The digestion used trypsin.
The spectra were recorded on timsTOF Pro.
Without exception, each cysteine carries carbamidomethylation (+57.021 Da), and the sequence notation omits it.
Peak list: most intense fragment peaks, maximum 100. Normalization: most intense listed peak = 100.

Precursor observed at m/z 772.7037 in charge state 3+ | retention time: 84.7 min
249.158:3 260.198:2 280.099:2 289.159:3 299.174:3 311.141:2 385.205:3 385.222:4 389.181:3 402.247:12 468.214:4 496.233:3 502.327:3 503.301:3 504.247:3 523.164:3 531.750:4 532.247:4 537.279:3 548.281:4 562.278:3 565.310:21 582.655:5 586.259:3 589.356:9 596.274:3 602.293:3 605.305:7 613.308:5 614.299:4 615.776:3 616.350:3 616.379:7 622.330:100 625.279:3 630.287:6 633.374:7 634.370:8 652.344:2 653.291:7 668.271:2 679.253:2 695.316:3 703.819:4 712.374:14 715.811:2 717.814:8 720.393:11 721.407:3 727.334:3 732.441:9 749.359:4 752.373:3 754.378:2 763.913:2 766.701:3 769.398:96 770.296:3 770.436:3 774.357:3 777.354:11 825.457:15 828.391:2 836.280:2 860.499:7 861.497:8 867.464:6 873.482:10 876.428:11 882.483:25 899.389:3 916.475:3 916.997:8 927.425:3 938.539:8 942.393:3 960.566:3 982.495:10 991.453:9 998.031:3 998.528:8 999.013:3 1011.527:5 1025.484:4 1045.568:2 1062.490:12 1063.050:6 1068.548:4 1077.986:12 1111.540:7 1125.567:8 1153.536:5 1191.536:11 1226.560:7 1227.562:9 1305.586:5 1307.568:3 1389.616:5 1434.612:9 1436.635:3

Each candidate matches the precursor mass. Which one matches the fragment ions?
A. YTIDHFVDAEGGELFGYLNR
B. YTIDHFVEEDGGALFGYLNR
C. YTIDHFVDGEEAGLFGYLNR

A.

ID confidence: 0.99
Assignments:
  289.159 y2+
  385.205 y6++
  385.222 y3-NH3+
  389.181 b6++
  402.247 y3+
  496.233 b8++
  531.750 b9++
  532.247 b9++ 13C
  548.281 y4-NH3+
  565.310 y4+
  596.274 b10++
  602.293 a5+
  605.305 y5-NH3+
  615.776 b11-H2O++
  622.330 y5+
  630.287 b5+
  653.291 b12++
  717.814 b13++
  749.359 a6+
  752.373 y6-NH3+
  766.701 parent-H2O+++
  769.398 y6+
  774.357 b14++
  777.354 b6+
  876.428 b7+
  882.483 y7+
  991.453 b8+
  1011.527 y8+
  1062.490 b9+
  1068.548 y9+
  1125.567 y10+
  1191.536 b10+
  1305.586 b12+
  1434.612 b13+